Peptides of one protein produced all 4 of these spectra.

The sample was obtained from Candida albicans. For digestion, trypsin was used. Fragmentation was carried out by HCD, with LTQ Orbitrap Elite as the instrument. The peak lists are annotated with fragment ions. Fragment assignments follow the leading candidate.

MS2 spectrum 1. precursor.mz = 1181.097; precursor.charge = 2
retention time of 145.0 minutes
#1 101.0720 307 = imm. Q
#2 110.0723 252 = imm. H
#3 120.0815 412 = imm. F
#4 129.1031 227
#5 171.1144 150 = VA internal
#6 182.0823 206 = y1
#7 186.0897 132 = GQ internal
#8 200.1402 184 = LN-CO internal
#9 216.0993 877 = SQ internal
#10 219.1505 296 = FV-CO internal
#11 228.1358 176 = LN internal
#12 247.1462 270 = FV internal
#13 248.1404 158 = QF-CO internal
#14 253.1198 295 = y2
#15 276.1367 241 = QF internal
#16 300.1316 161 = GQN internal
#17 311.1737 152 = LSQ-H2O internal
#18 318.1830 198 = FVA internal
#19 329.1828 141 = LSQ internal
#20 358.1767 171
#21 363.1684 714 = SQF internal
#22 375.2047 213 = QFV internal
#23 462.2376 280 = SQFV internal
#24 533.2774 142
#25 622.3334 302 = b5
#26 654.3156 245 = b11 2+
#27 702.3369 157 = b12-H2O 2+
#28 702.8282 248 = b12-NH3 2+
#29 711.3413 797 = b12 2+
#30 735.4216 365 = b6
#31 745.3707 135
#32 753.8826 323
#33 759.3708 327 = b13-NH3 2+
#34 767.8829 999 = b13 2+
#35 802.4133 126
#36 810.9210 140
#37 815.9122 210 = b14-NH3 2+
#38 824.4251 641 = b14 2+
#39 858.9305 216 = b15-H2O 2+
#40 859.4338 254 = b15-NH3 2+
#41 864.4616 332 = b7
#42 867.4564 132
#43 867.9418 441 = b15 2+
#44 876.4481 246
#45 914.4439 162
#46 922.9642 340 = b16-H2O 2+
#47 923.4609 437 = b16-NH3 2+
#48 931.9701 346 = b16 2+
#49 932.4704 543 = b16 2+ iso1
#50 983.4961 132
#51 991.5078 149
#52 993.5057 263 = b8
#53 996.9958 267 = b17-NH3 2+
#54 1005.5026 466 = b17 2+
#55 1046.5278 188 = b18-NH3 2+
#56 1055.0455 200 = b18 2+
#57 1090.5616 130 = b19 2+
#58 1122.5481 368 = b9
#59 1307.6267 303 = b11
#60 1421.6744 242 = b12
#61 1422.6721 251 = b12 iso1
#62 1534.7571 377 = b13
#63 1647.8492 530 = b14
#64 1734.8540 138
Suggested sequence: KELNHLEEEGQNLLSQFVAY (confidence 0.99)

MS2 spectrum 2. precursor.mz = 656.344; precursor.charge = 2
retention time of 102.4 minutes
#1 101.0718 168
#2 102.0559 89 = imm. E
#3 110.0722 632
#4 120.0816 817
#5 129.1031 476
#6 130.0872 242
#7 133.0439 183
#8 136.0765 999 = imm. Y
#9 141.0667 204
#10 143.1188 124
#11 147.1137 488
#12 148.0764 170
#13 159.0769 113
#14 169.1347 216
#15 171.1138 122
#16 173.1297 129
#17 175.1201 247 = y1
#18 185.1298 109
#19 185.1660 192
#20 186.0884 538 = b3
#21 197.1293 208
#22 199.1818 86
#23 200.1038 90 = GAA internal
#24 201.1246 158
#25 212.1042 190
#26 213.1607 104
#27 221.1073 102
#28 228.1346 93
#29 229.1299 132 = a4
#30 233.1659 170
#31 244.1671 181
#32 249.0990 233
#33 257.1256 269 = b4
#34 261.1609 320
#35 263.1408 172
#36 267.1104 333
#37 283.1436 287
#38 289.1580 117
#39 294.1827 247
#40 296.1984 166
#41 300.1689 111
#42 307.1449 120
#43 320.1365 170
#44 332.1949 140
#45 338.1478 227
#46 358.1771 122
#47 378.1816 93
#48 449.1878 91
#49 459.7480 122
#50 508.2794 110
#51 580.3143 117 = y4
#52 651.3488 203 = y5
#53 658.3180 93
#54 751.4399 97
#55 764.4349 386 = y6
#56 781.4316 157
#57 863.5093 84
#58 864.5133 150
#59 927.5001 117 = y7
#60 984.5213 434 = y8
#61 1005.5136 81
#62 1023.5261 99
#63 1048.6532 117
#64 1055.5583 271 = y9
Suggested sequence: GGAAAGYLAYLER (confidence 0.99)

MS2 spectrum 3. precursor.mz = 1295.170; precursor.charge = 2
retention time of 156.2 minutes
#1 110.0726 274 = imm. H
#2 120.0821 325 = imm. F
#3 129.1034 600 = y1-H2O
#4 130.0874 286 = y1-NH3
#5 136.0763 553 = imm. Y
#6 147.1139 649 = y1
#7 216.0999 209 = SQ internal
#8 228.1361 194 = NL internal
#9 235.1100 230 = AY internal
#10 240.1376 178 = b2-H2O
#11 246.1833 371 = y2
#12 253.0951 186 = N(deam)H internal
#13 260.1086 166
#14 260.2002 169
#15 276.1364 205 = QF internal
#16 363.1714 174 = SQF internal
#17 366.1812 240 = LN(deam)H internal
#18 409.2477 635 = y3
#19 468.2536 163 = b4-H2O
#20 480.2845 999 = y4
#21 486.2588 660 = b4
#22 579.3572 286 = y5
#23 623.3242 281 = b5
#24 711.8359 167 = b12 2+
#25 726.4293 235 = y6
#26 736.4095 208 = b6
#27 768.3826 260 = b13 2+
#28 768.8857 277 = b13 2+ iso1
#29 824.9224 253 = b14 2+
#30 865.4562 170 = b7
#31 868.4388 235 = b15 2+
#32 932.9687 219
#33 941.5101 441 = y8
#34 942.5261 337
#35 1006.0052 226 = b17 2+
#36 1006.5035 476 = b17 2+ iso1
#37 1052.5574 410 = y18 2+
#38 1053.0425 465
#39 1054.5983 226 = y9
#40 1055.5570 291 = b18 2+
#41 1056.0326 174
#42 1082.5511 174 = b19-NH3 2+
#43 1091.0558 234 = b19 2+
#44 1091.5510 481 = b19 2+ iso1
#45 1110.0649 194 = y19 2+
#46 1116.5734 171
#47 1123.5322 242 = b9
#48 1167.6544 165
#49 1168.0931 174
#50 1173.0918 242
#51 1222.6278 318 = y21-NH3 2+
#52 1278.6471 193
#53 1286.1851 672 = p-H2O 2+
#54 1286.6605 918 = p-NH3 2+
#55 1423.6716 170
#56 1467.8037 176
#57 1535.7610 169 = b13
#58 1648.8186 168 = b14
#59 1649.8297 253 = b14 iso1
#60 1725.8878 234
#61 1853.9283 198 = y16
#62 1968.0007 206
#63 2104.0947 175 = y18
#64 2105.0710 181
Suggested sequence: KELN(deam)HLEEEGQNLLSQFVAYVK (confidence 0.98)

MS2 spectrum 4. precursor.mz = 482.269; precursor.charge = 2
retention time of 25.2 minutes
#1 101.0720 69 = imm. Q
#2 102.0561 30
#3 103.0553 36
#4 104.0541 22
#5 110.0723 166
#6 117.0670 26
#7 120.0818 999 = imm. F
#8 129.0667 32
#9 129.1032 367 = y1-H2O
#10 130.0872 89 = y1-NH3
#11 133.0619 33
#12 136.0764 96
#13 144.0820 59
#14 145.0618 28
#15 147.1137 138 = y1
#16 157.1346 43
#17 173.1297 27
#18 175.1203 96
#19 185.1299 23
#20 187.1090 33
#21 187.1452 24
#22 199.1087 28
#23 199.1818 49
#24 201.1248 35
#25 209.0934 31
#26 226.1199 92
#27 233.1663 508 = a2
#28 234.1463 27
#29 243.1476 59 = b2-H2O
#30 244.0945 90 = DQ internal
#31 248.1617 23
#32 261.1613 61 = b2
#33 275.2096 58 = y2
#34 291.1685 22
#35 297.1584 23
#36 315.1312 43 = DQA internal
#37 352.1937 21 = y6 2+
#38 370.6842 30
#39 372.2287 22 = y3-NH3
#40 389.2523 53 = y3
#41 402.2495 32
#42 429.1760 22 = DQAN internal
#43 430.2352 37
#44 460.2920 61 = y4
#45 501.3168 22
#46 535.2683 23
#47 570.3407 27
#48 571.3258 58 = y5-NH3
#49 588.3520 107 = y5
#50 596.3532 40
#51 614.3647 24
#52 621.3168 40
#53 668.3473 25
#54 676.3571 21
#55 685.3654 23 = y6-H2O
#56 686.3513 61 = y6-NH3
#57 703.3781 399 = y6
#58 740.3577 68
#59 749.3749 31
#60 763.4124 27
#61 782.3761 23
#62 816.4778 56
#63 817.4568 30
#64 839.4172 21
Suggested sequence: FIDQANKK (confidence 0.99)

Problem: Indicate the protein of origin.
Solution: Mitochondrial outer membrane protein OM14 C-terminal domain-containing protein (CAALFM_C101490WA, Q5A8Z9).

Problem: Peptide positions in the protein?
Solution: FIDQANKK (51-58), KELNHLEEEGQNLLSQFVAY (79-98), KELNHLEEEGQNLLSQFVAYVK (79-100), GGAAAGYLAYLER (146-158).

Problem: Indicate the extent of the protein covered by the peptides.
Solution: They cover 43 of 200 residues (22%).